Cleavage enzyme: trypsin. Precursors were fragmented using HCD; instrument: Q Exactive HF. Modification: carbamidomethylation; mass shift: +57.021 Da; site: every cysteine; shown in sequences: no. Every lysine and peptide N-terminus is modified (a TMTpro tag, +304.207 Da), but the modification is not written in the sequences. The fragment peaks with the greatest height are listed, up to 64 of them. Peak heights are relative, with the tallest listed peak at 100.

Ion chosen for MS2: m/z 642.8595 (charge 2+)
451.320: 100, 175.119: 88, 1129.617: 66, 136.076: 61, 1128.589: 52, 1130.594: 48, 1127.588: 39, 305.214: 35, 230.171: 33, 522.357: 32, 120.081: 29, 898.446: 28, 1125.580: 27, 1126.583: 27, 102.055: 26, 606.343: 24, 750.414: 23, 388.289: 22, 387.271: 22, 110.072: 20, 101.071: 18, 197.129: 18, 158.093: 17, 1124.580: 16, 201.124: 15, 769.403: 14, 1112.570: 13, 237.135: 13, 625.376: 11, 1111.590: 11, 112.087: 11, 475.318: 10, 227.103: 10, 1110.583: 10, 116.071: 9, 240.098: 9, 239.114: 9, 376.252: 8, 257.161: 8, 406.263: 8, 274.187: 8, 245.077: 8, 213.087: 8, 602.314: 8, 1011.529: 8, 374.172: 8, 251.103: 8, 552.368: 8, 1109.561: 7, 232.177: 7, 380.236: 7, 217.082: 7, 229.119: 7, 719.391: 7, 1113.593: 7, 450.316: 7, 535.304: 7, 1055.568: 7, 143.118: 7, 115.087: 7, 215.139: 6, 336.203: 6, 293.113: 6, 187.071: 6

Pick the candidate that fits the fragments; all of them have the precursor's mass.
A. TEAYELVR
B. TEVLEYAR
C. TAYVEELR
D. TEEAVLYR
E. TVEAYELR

Answer A: TEAYELVR.

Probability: 99%
Interpreted peaks: 175.119 = y1 | 274.187 = y2 | 387.271 = y3 | 750.414 = y6 | 406.263 = b1 | 535.304 = b2 | 606.343 = b3 | 769.403 = b4 | 898.446 = b5 | 1011.529 = b6 | 158.093 = y1-NH3 | 257.161 = y2-NH3 | 102.055 = imm(E) | 112.087 = imm(R-NH3) | 136.076 = imm(Y) | 305.214 = tag ion